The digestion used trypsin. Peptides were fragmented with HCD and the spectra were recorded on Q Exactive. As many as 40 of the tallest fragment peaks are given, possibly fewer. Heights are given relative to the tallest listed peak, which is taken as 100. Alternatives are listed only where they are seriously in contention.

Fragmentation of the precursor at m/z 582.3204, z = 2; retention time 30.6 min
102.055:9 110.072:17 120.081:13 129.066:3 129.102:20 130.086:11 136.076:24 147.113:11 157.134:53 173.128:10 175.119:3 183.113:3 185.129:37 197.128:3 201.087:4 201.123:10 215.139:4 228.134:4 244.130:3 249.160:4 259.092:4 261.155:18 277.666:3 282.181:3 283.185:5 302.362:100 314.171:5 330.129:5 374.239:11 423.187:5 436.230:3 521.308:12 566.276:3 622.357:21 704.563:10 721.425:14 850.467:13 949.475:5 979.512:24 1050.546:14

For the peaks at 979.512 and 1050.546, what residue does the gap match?
The spacing comes out at 71.034. That corresponds to alanine (A), residue mass 71.037.

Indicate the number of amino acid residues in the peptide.
The peptide is 10 residues long.

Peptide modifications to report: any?
No, nothing to report.

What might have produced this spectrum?
LAEEVTFLNK 99%

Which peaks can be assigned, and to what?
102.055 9 imm(E)
110.072 17 ?
120.081 13 imm(F)
129.066 3 ?
129.102 20 y1-H2O
130.086 11 y1-NH3
136.076 24 ?
147.113 11 y1
157.134 53 a2
173.128 10 int VT-CO
175.119 3 ?
183.113 3 int VT-H2O
185.129 37 b2
197.128 3 ?
201.087 4 int AE
201.123 10 int VT
215.139 4 ?
228.134 4 int LN
244.130 3 y2-NH3
249.160 4 ?
259.092 4 int EE
261.155 18 y2
277.666 3 ?
282.181 3 ?
283.185 5 ?
302.362 100 ?
314.171 5 b3
330.129 5 int AEE
374.239 11 y3
423.187 5 ?
436.230 3 ?
521.308 12 y4
566.276 3 ?
622.357 21 y5
704.563 10 ?
721.425 14 y6
850.467 13 y7
949.475 5 ?
979.512 24 y8
1050.546 14 y9

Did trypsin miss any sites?
It has none.

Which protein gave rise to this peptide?
SulP family inorganic anion transporter (JBJ86_10475, A0AAN5PIU5), residues 455 to 464; it is shared, with other genes numbering 5.